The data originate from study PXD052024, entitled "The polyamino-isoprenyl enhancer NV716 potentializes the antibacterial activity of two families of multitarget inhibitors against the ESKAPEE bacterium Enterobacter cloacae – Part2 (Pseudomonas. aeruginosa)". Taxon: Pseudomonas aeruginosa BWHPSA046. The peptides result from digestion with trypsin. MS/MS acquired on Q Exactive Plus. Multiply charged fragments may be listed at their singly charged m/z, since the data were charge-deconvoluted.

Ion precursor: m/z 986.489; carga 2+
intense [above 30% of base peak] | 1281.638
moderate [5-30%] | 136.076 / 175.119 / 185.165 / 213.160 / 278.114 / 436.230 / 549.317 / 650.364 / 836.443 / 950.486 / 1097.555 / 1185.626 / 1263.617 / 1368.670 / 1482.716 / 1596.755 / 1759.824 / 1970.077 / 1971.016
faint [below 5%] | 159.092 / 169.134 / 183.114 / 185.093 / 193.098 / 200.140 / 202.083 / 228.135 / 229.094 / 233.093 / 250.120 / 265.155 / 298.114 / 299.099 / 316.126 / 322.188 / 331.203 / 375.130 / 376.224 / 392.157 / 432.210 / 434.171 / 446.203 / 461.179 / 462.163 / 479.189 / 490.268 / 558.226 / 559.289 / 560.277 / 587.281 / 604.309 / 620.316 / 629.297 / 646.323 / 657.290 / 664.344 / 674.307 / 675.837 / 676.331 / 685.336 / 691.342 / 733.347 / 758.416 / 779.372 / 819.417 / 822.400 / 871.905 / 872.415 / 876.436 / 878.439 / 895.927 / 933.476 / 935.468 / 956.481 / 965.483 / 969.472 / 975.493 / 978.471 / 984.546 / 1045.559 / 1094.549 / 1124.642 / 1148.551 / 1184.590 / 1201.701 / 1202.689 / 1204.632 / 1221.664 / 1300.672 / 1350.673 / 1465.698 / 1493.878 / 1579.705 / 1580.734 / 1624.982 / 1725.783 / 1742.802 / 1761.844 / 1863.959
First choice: LVYNNSPSFNWTLNFR, probability 0.99
Monoisotopic mass: 1970.9639 Da | Share of listed intensity explained: 73% | Cleavages seen: 14 of 15 | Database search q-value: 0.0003 | From protein: Isocitrate lyase (PA2634, Q9I0K4) | Species: Pseudomonas aeruginosa | Neutral mass: 1970.963 Da
Peak assignments: y10 1281.638; y11 1368.670; y12 1482.716; y7 950.486; imm(Y) 136.076; y5 650.364; y13 1596.755; y6 836.443; a2 185.165; y8 1097.555; y3 436.230; b2 213.160; y14 1759.824; internal YN 278.114; y4 549.317; y1 175.119; y9 1184.590; internal YNN 392.157; y2 322.188; y12-NH3 1465.698; internal NN 229.094; y14-NH3 1742.802; b6 691.342; internal YNNS 479.189; b5 604.309; internal LN 228.135; imm(W) 159.092; internal NNS 316.126; internal PSFN 446.203; b5-NH3 587.281; b4 490.268; b3 376.224; y11-H2O 1350.673; internal YN-CO 250.120; internal NS 202.083; internal SP 185.093; y11-H2O(2+) 675.837; internal NNS-H2O 298.114; y12-NH3(2+) 733.347; y14-NH3(2+) 871.905; internal LN-CO 200.140; y6-NH3 819.417; y11-NH3(2+) 676.331